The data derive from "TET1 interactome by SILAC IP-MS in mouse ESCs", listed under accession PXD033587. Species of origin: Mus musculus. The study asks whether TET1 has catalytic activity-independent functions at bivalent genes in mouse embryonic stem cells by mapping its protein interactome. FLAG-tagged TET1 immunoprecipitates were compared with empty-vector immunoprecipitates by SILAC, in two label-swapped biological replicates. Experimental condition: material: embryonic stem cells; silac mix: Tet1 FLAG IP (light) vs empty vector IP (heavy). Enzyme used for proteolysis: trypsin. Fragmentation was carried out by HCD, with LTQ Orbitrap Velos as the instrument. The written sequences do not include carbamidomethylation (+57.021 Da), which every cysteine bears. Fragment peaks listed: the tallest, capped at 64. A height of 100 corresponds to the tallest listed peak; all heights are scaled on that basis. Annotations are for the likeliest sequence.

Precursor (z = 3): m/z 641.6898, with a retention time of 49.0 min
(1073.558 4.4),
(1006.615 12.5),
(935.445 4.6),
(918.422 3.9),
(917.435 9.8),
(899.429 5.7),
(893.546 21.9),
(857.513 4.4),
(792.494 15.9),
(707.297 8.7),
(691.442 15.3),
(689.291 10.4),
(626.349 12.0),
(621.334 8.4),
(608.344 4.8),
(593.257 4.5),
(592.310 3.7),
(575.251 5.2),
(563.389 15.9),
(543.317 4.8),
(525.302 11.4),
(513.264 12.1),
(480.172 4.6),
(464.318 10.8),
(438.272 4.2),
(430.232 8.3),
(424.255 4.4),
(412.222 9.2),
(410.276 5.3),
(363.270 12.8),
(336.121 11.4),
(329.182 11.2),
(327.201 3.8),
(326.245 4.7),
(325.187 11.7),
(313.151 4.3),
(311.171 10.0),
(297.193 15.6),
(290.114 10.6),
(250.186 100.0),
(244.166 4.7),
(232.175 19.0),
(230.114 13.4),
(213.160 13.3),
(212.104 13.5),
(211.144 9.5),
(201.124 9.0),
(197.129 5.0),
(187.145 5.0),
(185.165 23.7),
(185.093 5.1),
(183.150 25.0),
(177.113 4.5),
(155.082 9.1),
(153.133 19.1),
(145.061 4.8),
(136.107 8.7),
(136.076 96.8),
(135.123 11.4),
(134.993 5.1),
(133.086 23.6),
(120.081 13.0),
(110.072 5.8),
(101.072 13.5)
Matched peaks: 153.133 (y1 +K[+6.0201]); 250.186 (y2 +P); 363.270 (y3 +I); 464.318 (y4 +T); 563.389 (y5 +V); 691.442 (y6 +Q); 792.494 (y7 +T); 893.546 (y8 +T); 1006.615 (y9 +I); 145.061 (b2 +GS); 480.172 (b5 +YGD); 593.257 (b6 +L); 707.297 (b8 +GG); 917.435 (b10 +PI); 135.123 (y1-H2O); 136.107 (y1-NH3); 232.175 (y2-H2O); 438.272 (y8-H2O++); 290.114 (b3-H2O); 575.251 (b6-H2O); 689.291 (b8-H2O); 899.429 (b10-H2O); 155.082 (int. GP); 183.150 (int. PI-CO); 201.124 (int. VT); 211.144 (int. PI); 212.104 (int. GGP); 230.114 (int. TQ); 311.171 (int. TQV-H2O); 325.187 (int. LGGP); 329.182 (int. TQV); 336.121 (int. YGD); 430.232 (int. TTQV); 101.072 (Q immonium); 136.076 (Y immonium)
Possible identities:
#1 GSYGDLGGPIITTQVTIPK[+6.0201] | near certain
Modifications: a heavy SILAC label on K19
Calculated monoisotopic mass: 1922.0456 Da
Matched intensity: 71%
Bonds covered: 13 of 18
Protein: Heterogeneous nuclear ribonucleoprotein K (Hnrnpk, P61979)
Position in protein: 378-396